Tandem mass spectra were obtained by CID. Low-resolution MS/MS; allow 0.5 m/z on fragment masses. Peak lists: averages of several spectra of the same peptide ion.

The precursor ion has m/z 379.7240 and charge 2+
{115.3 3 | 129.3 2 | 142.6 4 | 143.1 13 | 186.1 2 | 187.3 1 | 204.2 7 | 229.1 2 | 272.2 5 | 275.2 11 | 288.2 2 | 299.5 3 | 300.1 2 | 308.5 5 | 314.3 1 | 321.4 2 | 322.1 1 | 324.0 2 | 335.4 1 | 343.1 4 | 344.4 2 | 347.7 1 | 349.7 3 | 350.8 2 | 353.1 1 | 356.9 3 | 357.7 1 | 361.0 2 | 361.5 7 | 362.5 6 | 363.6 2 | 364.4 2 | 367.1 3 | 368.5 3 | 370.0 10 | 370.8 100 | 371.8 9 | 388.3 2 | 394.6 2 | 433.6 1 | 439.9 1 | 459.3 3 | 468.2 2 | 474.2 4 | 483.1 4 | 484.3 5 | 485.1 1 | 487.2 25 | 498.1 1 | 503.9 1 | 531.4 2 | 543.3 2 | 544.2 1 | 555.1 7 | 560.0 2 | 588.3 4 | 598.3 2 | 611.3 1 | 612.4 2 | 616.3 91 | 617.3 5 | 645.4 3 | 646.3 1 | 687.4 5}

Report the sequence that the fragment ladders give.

The neutral mass is 757.433 Da for the 2+ precursor at m/z 379.7240.

y ladder, read from the C-terminal end, beginning with water plus a proton (19.018):
y2 204.2: +185.2 = a gap that fits A + N, or G + K/Q (order open)
y3 275.2: +71.0 = A
y5 487.2: +212.0 = a gap that fits D + P, or L/I + V (order open)
y6 616.3: +129.1 = E
y7 687.4: +71.1 = A
Going from the last y ion to the whole peptide (MH+): 71.0 = A

The b ions, taken from the N-terminus, build up from a proton (1.007):
b2 143.1: +142.1 = maybe A + A
b3 272.2: +129.1 = E
b5 484.3: +212.1 = a gap that fits D + P, or L/I + V (order open)
b(n) 612.4: +128.1 = a gap that fits K/Q, or A + G (order open)
From the final b ion to the whole peptide (MH+ minus water): 128.0 = K/Q

From b 612.4, y 204.2 and the neutral mass: 57.2 = G

What the steps support is AAE[212.1]AG(K/Q); they leave the rest open.

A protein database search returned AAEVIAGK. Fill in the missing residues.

The gap of 212.1 is VI, calculated 212.152.
Whole peptide: calculated 757.433 Da, measured 757.433.

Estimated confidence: 0.99
Matched peaks: 143.1 b2 | 204.2 y2 | 272.2 b3 | 275.2 y3 | 370.8 precursor-H2O(2+) | 484.3 b5 | 485.1 b5 isotope | 487.2 y5 | 598.3 y6-H2O | 612.4 b7 | 616.3 y6 | 617.3 y6 isotope | 687.4 y7